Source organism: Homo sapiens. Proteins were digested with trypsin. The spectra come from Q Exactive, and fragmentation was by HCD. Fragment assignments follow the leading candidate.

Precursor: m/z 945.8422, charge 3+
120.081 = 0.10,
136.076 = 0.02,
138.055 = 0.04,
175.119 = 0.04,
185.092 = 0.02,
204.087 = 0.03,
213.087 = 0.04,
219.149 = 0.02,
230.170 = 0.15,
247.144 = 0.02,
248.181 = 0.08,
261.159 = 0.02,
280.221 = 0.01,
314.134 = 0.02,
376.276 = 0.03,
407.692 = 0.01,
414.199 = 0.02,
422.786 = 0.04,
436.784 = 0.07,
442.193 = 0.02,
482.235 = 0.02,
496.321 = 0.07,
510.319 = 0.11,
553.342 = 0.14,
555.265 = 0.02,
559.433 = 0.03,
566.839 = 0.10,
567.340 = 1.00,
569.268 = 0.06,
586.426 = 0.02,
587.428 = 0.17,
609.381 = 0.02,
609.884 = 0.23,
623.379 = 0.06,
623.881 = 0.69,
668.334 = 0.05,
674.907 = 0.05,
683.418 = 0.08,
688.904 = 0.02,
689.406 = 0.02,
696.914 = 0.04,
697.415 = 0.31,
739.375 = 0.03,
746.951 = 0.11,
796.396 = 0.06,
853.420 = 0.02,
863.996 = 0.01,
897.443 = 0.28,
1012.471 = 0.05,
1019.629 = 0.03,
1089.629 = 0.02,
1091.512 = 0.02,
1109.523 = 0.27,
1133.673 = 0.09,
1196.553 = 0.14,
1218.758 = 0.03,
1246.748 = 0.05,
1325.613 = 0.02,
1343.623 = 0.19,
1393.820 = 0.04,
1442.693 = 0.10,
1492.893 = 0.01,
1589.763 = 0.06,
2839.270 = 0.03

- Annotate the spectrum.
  {"y1 +R": 175.119, "y4 +GSY": 482.235, "y5 +S": 569.268, "y6 +V": 668.334, "y7 +A": 739.375, "y8 +G": 796.396, "y9 +T": 897.443, "y10 +D": 1012.471, "y11 +P": 1109.523, "y11++": 555.265, "y12 +S": 1196.553, "y13 +F": 1343.623, "y14 +V": 1442.693, "y15 +F": 1589.763, "b1 +(tmt)-K(tmt)": 587.428, "b4++ +PST": 436.784, "b5 +F": 1019.629, "b5++": 510.319, "b6 +N": 1133.673, "b6++": 567.340, "b7 +L": 1246.748, "b7++": 623.881, "b8 +F": 1393.820, "b8++": 697.415, "b9 +V": 1492.893, "b9++": 746.951, "b11++ +FS": 863.996, "y11-H2O": 1091.512, "y13-H2O": 1325.613, "b8-NH3++": 688.904, "a1": 559.433, "a7": 1218.758, "internal PS": 185.092, "internal PD": 213.087, "internal FV-CO": 219.149, "internal FV": 247.144, "internal LF": 261.159, "internal PDT": 314.134, "internal PDTGA": 442.193, "immonium F": 120.081, "immonium Y": 136.076, "cleaved tag": 230.170, "b8-NH3++ isotope": 689.406}

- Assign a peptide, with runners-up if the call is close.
  (tmt)-K(tmt)PSTFNLFVFSPDTGAVSGSYR
Assignment confidence: 99%

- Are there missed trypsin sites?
  No site was missed.

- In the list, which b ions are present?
  b1, b4, b5, b6, b7, b8, b9 and b11.

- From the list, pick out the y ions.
  y1, y4, y5, y6, y7, y8, y9, y10, y11, y12, y13, y14 and y15.